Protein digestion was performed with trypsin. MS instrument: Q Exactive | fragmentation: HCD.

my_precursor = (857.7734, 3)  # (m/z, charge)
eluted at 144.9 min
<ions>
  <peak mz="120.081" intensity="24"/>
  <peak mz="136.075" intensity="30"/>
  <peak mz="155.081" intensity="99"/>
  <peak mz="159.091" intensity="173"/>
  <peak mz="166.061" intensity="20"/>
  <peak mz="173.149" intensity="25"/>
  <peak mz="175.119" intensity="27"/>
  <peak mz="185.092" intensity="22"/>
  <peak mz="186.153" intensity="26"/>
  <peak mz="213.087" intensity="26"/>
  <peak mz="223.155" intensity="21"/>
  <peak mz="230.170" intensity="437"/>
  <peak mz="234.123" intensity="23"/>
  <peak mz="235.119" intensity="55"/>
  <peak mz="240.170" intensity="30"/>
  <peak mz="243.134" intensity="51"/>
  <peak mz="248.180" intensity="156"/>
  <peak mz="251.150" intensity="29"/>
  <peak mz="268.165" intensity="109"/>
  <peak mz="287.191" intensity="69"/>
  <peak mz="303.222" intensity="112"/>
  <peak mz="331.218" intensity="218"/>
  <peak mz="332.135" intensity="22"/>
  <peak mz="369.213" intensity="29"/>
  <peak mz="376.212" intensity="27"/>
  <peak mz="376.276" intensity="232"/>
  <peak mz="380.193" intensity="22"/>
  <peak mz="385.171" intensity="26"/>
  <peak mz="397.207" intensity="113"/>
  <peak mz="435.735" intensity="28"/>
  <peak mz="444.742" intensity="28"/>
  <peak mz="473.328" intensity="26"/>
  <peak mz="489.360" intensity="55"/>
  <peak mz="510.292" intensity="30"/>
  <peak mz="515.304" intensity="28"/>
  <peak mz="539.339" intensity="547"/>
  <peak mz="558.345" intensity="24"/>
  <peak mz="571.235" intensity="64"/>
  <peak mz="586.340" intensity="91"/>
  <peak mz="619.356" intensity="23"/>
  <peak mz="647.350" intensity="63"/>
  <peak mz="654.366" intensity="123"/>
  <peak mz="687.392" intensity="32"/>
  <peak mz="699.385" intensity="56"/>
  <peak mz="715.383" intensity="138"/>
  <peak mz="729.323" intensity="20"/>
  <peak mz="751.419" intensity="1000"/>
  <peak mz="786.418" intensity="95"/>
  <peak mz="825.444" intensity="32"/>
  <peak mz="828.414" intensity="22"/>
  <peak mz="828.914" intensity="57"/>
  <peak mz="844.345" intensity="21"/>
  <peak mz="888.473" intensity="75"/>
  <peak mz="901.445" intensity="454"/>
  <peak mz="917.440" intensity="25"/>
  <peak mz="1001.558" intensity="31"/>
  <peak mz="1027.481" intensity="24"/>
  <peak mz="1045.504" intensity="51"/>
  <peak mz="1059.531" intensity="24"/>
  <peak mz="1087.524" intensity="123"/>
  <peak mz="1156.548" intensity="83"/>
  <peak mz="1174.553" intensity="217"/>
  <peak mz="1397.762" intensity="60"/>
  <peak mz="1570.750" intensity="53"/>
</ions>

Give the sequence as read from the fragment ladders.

The precursor is at m/z 857.7734, its charge is 3+, and its neutral mass is 2570.298 Da.

In the y series, reading runs from the C-terminus and begins at water plus a proton (19.018):
y1 376.276: +357.258 = K(+229.16)
y2 539.339: +163.063 = Y
y3 654.366: +115.027 = D
y4 751.419: +97.053 = P
y5 888.473: +137.054 = H
y6 1001.558: +113.085 = L/I
y? 1397.762: +396.204 = residues left unassigned
The whole peptide (MH+) lies 1173.54 above the last y ion, matching residues left unassigned

b series, read from the N-terminus, starting from a proton (1.007):
b1 331.218: +330.211 = T with the terminal +229.16
b3 515.304: +184.086 = maybe P + S; order not shown
b4 586.340: +71.036 = A
b5 715.383: +129.043 = E
b6 786.418: +71.035 = A
b7 901.445: +115.027 = D
b8 1087.524: +186.079 = W
b9 1174.553: +87.029 = S
b? 1570.750: +396.197 = residues left unassigned

From these steps alone: [TMT6plex]-T[184.086]AEADWS[396.197]LHPDYK[TMT6plex]. L = Leu or Ile.

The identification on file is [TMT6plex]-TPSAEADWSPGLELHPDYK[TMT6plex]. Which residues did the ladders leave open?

PS weighs 184.085, for the gap of 184.086.
PGLE weighs 396.201, for the gap of 396.197.
Total: 2570.306 Da calculated, 2570.298 Da from the precursor.

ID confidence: very strong
Peak annotations:
| m/z | ion |
|---|---|
| 136.075 | immonium Y |
| 155.081 | int(PG) |
| 159.091 | immonium W |
| 185.092 | int(PS) |
| 213.087 | int(PD) |
| 223.155 | int(LH-CO) |
| 230.170 | whole tag |
| 235.119 | int(HP) |
| 243.134 | int(LE) |
| 251.150 | int(LH) |
| 268.165 | int(PGL) |
| 303.222 | a1 |
| 331.218 | b1 |
| 376.212 | y4²⁺ |
| 376.276 | y1 |
| 380.193 | int(ELH) |
| 385.171 | int(PSAE) |
| 397.207 | int(PGLE) |
| 435.735 | y5-H2O²⁺ |
| 444.742 | y5²⁺ |
| 510.292 | int(PGLEL) |
| 515.304 | b3 |
| 539.339 | y2 |
| 558.345 | a4 |
| 571.235 | int(PSAEAD) |
| 586.340 | b4 |
| 647.350 | int(PGLELH) |
| 654.366 | y3 |
| 699.385 | y10²⁺ |
| 715.383 | b5 |
| 751.419 | y4 |
| 786.418 | b6 |
| 888.473 | y5 |
| 901.445 | b7 |
| 1001.558 | y6 |
| 1059.531 | a8 |
| 1087.524 | b8 |
| 1156.548 | b9-H2O |
| 1174.553 | b9 |
| 1397.762 | y10 |
| 1570.750 | b13 |